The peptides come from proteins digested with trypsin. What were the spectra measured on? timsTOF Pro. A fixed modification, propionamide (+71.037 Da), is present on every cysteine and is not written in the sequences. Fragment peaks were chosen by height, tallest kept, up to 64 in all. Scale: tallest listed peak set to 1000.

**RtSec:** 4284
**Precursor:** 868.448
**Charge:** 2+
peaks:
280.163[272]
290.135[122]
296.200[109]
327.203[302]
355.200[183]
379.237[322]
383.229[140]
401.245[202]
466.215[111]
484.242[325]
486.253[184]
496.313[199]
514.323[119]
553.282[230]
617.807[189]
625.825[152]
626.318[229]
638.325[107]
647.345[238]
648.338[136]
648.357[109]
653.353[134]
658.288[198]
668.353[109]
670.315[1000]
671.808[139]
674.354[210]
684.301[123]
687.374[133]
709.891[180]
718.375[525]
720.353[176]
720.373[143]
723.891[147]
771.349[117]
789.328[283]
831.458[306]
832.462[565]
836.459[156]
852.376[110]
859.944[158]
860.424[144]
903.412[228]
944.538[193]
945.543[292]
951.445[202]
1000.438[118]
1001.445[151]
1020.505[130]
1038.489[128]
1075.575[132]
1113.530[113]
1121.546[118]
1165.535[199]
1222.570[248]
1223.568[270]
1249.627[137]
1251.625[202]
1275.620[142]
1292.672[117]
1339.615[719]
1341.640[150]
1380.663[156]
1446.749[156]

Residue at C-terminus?
The residue is aspartate (D).

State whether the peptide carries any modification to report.
No, there is none to report.

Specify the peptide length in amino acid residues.
The peptide has 17 residues.

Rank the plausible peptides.
LVTSIGDVVNHDPVVGD - secure

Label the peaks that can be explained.
290.135 (y3+), 486.253 (y5+), 852.376 (y8+), 951.445 (y9+), 1165.535 (y11+), 1222.570 (y12+), 401.245 (b4+), 514.323 (b5+), 625.825 (b12++), 674.354 (b13++), 1446.749 (b14+), 723.891 (b14++), 296.200 (b3-H2O+), 383.229 (b4-H2O+), 496.313 (b5-H2O+), 668.353 (b7-H2O+), 859.944 (p-NH3++), 1223.568 (y12+ 13C)